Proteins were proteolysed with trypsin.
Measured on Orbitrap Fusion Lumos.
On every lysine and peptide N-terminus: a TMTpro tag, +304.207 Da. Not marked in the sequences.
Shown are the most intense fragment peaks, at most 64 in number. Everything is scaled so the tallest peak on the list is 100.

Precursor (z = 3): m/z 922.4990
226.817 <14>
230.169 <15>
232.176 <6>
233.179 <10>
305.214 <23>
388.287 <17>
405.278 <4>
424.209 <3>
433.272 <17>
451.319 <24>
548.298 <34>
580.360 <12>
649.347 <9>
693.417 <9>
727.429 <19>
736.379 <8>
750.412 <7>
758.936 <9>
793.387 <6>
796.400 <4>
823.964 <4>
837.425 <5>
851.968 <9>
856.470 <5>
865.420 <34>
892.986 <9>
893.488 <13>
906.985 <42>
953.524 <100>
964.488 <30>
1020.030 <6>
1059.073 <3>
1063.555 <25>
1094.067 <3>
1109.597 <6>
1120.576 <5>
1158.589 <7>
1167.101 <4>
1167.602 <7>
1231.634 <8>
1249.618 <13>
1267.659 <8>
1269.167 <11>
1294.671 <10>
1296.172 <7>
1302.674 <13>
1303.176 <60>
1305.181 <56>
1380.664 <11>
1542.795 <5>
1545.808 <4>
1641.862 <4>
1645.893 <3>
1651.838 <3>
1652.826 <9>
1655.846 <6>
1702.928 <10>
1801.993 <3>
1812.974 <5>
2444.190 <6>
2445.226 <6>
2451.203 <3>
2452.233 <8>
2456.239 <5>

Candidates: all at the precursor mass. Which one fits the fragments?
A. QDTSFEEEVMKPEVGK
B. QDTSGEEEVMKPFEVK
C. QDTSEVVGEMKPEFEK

QDTSEVVGEMKPEFEK, labeled C. Matched b and y ion counts: 8 for A, 9 for B and 27 for C.

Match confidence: 99%
Assignments: whole tag at 305.214; a1 at 405.278; b1 at 433.272; y1 at 451.319; b2 at 548.298; y2 at 580.360; b3 at 649.347; y6²⁺ at 693.417; y3 at 727.429; b4 at 736.379; int(GEMK) at 750.412; y7²⁺ at 758.936; a5 at 837.425; y9²⁺ at 851.968; y4 at 856.470; b5 at 865.420; y10-NH3²⁺ at 892.986; y10-NH3²⁺ iso1 at 893.488; b11²⁺ at 906.985; y5 at 953.524; b6 at 964.488; b13²⁺ at 1020.030; y13²⁺ at 1059.073; b7 at 1063.555; y14²⁺ at 1109.597; b8 at 1120.576; y15-NH3²⁺ at 1158.589; y15²⁺ at 1167.101; y15²⁺ iso1 at 1167.602; b9 at 1249.618; b10 at 1380.664; y8 at 1645.893; y9 at 1702.928; y10 at 1801.993; b11 at 1812.974